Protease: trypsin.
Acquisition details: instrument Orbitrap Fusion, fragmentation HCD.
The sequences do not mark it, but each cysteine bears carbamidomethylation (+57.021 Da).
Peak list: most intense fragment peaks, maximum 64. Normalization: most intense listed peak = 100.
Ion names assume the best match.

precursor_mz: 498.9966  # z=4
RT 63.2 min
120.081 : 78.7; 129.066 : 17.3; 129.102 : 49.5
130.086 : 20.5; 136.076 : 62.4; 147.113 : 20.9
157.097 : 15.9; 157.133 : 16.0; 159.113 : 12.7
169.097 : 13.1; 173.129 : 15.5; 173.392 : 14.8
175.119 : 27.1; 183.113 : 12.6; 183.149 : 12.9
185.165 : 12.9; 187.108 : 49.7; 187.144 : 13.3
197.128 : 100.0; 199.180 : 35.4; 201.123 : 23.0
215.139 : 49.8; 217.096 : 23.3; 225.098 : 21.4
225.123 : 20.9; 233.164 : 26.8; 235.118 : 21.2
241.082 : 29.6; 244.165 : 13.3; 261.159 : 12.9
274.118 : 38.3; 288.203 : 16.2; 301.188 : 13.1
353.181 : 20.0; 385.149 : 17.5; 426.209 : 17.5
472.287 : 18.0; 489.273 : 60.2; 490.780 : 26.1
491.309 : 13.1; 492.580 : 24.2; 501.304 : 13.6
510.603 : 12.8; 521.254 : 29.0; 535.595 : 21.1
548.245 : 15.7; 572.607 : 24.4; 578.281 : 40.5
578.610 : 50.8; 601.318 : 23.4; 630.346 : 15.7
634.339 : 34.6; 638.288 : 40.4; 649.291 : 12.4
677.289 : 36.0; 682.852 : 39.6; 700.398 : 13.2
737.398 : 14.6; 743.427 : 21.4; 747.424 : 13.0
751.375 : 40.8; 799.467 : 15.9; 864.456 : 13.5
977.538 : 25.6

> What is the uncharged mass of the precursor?
1991.957 Da, obtained as 4 × (m/z − 1.00728).

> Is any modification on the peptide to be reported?
No, there is none to report.

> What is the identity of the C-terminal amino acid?
Lysine (K).

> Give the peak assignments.
147.113 (y1 +K), 244.165 (y2 +P), 301.188 (y3 +G), 501.304 (y5 +TV), 630.346 (y6 +E), 743.427 (y7 +L), 977.538 (y9 +PH), 489.273 (y9 2+), 601.318 (y11 2+ +SH), 682.852 (y12 2+ +Y), 129.102 (y1-H2O), 130.086 (y1-NH3), 225.123 (b2-H2O), 353.181 (b3-H2O), 548.245 (b9-H2O 2+), 215.139 (a2), 136.076 (immonium Y)

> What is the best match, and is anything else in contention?
ELQEEYSHPHLETVGPK
Confidence: 99%
Other possibilities: n/a

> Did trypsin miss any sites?
Missed sites: 0.

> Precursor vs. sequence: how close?
The expected m/z is 498.9970, making the error -0.8 ppm.

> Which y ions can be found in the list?
y1, y2, y3, y5, y6, y7, y9, y11 and y12.